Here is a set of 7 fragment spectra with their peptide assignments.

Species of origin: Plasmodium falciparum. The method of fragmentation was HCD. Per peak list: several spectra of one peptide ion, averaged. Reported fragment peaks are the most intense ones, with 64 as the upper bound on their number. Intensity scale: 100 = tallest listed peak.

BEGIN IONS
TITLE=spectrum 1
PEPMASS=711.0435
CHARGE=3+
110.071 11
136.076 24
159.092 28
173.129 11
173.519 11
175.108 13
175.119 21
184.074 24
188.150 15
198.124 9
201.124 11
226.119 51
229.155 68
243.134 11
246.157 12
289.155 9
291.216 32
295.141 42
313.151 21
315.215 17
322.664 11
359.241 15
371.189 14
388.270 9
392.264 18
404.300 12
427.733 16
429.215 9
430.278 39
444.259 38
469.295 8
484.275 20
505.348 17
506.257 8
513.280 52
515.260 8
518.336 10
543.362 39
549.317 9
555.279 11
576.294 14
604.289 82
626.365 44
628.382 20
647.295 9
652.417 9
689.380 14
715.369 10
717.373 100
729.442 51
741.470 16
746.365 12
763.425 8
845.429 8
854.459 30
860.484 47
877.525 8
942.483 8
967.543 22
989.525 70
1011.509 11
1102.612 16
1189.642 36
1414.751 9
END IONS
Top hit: (+144.10)-AVEC(+57.02)IPQSIEMWIALAR, almost certain, 99%
Fragment annotation:
175.119  y1 +R
246.157  y2 +A
359.241  y3 +L
430.278  y4 +A
543.362  y5 +I
729.442  y6 +W
860.484  y7 +M
989.525  y8 +E
1102.612  y9 +I
1189.642  y10 +S
1414.751  y12 +PQ
315.215  b2 +(+144.10)-AV
444.259  b3 +E
604.289  b4 +C(+57.02)
717.373  b5 +I
942.483  b7 +PQ
1011.509  b8-H2O
188.150  a1
576.294  a4
689.380  a5
173.129  SI-CO internal
198.124  PQ-CO internal
201.124  SI internal
226.119  PQ internal
243.134  IE internal
295.141  PQS-H2O internal
313.151  PQS internal
555.279  PQSIE internal
159.092  imm W

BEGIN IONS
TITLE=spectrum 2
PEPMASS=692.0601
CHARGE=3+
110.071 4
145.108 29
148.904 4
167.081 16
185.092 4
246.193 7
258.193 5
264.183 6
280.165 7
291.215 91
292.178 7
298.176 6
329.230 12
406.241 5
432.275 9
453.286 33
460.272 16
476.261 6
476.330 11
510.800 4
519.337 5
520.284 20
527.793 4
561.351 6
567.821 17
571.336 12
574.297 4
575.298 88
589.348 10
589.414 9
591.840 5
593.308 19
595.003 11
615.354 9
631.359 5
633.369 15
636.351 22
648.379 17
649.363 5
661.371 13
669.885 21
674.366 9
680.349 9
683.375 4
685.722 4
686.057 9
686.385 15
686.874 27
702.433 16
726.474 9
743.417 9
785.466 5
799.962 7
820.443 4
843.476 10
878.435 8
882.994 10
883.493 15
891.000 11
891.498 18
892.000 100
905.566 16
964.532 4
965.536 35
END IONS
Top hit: (+144.10)-FPSLITHNDK(+144.10)INDK(+144.10), almost certain, 99%
Fragment annotation:
291.215  y1 +K(+144.10)
406.241  y2 +D
520.284  y3 +N
633.369  y4 +I
905.566  y5 +K(+144.10)
453.286  y5++
510.800  y6++ +D
567.821  y7++ +N
636.351  y8++ +H
686.874  y9++ +T
743.417  y10++ +I
799.962  y11++ +L
843.476  y12++ +S
892.000  y13++ +P
595.003  y13+++
292.178  b1 +(+144.10)-F
476.261  b3 +PS
589.348  b4 +L
702.433  b5 +I
527.793  b8++ +THN
615.354  y4-H2O
882.994  y13-H2O++
571.336  b4-H2O
785.466  b6-H2O
264.183  a1
561.351  a4
686.057  prec-H2O+++
686.385  prec-NH3+++
167.081  PS-H2O internal
185.092  PS internal
280.165  PSL-H2O internal
298.176  PSL internal
649.363  PSLITH internal
110.071  imm H
145.108  cleaved tag
883.493  y13-H2O++ iso1

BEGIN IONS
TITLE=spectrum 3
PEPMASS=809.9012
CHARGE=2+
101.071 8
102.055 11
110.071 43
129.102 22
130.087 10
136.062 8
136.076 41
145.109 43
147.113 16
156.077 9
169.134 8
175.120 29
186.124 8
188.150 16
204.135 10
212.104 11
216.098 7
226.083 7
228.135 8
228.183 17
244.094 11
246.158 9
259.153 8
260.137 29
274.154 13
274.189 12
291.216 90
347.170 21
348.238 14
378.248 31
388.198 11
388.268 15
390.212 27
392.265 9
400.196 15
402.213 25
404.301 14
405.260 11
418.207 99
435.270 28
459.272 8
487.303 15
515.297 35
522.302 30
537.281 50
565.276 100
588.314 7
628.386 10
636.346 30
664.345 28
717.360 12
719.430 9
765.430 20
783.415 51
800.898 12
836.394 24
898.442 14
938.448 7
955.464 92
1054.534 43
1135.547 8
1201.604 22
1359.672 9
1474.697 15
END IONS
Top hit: (+144.10)-DSAFVGDFNSGSK(+144.10), almost certain, 99%
Fragment annotation:
291.216  y1 +K(+144.10)
378.248  y2 +S
435.270  y3 +G
522.302  y4 +S
636.346  y5 +N
783.415  y6 +F
898.442  y7 +D
955.464  y8 +G
1054.534  y9 +V
1201.604  y10 +F
1359.672  y12 +SA
260.137  b1 +(+144.10)-D
347.170  b2 +S
418.207  b3 +A
565.276  b4 +F
664.345  b5 +V
836.394  b7 +GD
274.189  y1-NH3
400.196  b3-H2O
390.212  a3
537.281  a4
800.898  prec-H2O++
145.109  cleaved tag

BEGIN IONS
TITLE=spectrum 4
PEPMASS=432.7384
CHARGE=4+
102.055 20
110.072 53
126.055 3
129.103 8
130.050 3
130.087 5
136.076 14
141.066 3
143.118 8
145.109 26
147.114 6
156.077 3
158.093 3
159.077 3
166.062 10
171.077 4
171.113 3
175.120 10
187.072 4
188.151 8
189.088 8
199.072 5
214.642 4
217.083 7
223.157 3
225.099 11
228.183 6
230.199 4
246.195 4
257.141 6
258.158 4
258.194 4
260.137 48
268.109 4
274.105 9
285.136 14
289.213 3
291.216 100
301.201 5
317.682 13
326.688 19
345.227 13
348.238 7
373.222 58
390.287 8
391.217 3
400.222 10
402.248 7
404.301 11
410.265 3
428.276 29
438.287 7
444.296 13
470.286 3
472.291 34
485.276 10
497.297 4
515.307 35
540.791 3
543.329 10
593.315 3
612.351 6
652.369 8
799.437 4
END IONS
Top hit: (+144.10)-DLVASEGLFHSHK(+144.10), almost certain, 99%
Fragment annotation:
291.216  y1 +K(+144.10)
428.276  y2 +H
214.642  y2++
515.307  y3 +S
258.158  y3++
652.369  y4 +H
326.688  y4++
799.437  y5 +F
400.222  y5++
485.276  y7++ +GL
593.315  y9++ +SE
260.137  b1 +(+144.10)-D
373.222  b2 +L
472.291  b3 +V
543.329  b4 +A
410.265  y2-H2O
497.297  y3-H2O
317.682  y4-H2O++
391.217  y5-H2O++
540.791  y8-H2O++
612.351  b5-H2O
345.227  a2
444.296  a3
141.066  AS-H2O internal
143.118  VA-CO internal
159.077  AS internal
171.113  VA internal
187.072  EG internal
189.088  SE-CO internal
199.072  SE-H2O internal
217.083  SE internal
225.099  HS internal
257.141  FH-CO internal
274.105  SEG internal
285.136  FH internal
102.055  imm E
110.072  imm H
145.109  cleaved tag

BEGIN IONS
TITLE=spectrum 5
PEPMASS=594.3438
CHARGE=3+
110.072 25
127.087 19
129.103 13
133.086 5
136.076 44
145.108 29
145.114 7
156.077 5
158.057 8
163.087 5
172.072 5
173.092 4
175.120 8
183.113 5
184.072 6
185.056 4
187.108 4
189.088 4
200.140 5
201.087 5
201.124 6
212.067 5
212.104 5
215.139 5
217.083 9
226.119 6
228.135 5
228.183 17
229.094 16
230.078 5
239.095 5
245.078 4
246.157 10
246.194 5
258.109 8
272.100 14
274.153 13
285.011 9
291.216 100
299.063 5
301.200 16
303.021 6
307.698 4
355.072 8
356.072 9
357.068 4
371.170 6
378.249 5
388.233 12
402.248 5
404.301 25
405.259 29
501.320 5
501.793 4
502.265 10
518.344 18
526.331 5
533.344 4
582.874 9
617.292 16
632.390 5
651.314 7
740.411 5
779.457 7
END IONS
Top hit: (+144.10)-ELDDIK(+144.10)FNNLK(+144.10), almost certain, 99%
Fragment annotation:
291.216  y1 +K(+144.10)
404.301  y2 +L
518.344  y3 +N
632.390  y4 +N
779.457  y5 +F
526.331  y6++ +K(+144.10)
582.874  y7++ +I
274.153  b1 +(+144.10)-E
502.265  b3 +LD
617.292  b4 +D
501.793  b6++ +IK(+144.10)
501.320  y3-NH3
246.157  a1
145.108  cleaved tag

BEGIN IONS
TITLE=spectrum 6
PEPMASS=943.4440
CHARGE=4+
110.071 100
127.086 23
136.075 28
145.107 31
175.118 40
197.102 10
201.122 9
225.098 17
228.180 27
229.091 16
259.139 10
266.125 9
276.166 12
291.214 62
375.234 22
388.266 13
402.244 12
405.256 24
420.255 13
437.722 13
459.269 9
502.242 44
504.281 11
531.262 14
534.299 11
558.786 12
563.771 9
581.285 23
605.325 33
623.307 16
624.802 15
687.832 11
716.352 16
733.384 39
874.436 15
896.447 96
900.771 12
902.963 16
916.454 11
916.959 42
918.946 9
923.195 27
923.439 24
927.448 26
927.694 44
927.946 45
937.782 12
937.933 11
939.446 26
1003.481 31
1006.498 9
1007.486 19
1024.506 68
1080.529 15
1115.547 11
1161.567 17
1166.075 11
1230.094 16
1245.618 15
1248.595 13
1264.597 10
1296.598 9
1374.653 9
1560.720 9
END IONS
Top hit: (+144.10)-DRDTLEEIEEGEK(+144.10)PTESM(+15.99)ESHQYQTEVTR, almost certain, 99%
Fragment annotation:
175.118  y1 +R
276.166  y2 +T
375.234  y3 +V
504.281  y4 +E
605.325  y5 +T
733.384  y6 +Q
896.447  y7 +Y
1024.506  y8 +Q
1161.567  y9 +H
581.285  y9++
1248.595  y10 +S
624.802  y10++
923.439  y22+++
531.262  b3 +(+144.10)-DRD
874.436  b6 +TLE
437.722  b6++
1003.481  b7 +E
502.242  b7++
558.786  b8++ +I
1245.618  b9 +E
623.307  b9++
1374.653  b10 +E
687.832  b10++
1560.720  b12 +GE
916.959  b13++ +K(+144.10)
1080.529  b16++ +PTE
259.139  y2-NH3
1006.498  y8-H2O
1007.486  y8-NH3
1115.547  b17-NH3++
1296.598  b20-H2O++
927.448  prec-CH4SO++++
197.102  SH-CO internal
201.122  VT internal
225.098  SH internal
266.125  HQ internal
402.244  EK(+144.10) internal
459.269  GEK(+144.10) internal
110.071  imm H
136.075  imm Y
145.107  cleaved tag
927.694  prec-CH4SO++++ iso1
927.946  prec-CH4SO++++ iso2

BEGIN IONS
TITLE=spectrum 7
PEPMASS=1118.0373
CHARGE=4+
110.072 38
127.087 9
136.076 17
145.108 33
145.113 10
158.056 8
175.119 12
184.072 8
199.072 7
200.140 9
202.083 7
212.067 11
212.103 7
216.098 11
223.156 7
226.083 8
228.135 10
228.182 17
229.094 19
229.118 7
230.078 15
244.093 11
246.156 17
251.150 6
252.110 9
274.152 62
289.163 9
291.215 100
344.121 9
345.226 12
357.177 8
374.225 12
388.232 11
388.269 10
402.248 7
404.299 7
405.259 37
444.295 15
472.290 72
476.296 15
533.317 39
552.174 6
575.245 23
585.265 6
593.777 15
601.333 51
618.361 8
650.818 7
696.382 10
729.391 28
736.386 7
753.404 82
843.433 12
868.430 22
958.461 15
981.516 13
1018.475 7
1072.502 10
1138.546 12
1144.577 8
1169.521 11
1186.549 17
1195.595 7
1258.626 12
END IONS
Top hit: (+144.10)-EVVEQNDNNIESVNTNHINEINK(+144.10)C(+57.02)DNYLDGYGANK(+144.10), almost certain, 99%
Fragment annotation:
291.215  y1 +K(+144.10)
405.259  y2 +N
476.296  y3 +A
533.317  y4 +G
696.382  y5 +Y
753.404  y6 +G
868.430  y7 +D
981.516  y8 +L
1144.577  y9 +Y
1258.626  y10 +N
1138.546  y17++
274.152  b1 +(+144.10)-E
472.290  b3 +VV
601.333  b4 +E
729.391  b5 +Q
843.433  b6 +N
958.461  b7 +D
1072.502  b8 +N
1186.549  b9 +N
388.232  y2-NH3
1169.521  b9-NH3
246.156  a1
345.226  a2
444.295  a3
200.140  NI-CO internal
202.083  ND-CO internal
216.098  NT internal
223.156  HI-CO internal
226.083  NE-H2O internal
228.135  NI internal
229.094  NN internal
229.118  VE internal
230.078  ND internal
244.093  NE internal
251.150  HI internal
252.110  NH internal
344.121  NDN internal
357.177  VEQ internal
110.072  imm H
136.076  imm Y
145.108  cleaved tag